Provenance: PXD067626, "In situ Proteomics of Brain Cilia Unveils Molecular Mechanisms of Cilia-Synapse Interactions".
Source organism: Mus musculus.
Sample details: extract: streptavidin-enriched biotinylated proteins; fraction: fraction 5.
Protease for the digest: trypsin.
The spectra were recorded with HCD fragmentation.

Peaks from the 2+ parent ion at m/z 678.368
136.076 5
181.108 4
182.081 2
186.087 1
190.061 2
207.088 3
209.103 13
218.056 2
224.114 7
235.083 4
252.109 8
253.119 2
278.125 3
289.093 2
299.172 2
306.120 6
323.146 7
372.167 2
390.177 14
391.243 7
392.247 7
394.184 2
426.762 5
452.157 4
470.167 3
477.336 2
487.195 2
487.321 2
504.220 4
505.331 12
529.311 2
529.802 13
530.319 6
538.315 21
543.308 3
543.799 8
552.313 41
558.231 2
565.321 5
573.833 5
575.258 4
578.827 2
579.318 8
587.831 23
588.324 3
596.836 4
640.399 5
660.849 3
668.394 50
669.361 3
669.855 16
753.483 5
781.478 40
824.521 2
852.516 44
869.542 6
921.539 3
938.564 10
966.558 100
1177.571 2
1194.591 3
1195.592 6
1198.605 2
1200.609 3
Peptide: (+304.21)-SLYIANHAY [99%]
Modifications: a TMTpro tag on the N-terminus
Monoisotopic mass: 1354.7206 Da
Backbone bonds with an ion: 8 of 8
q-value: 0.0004
Termini: one end was not made by the enzyme
Residues whose order the peaks leave open: none
Fragment ions:
- Imm-Y, 136.076
- internal HA-CO, 181.108
- y1, 182.081
- internal AN, 186.087
- internal HA, 209.103
- internal NH-CO, 224.114
- internal NH, 252.109
- y2, 253.119
- internal IAN, 299.172
- internal ANH, 323.146
- y3-H2O, 372.167
- y3, 390.177
- b1, 392.247
- internal ANHA, 394.184
- a2, 477.336
- y4-NH3, 487.195
- b2-H2O, 487.321
- y4, 504.220
- b2, 505.331
- b7-H2O++, 543.308
- b7-NH3++, 543.799
- b7++, 552.313
- y5-NH3, 558.231
- y5, 575.258
- b8-H2O++, 578.827
- b8-NH3++, 579.318
- b8++, 587.831
- a3, 640.399
- b3, 668.394
- p-H2O++, 669.361
- p-NH3++, 669.855
- a4, 753.483
- b4, 781.478
- a5, 824.521
- b5, 852.516
- a6, 938.564
- b6, 966.558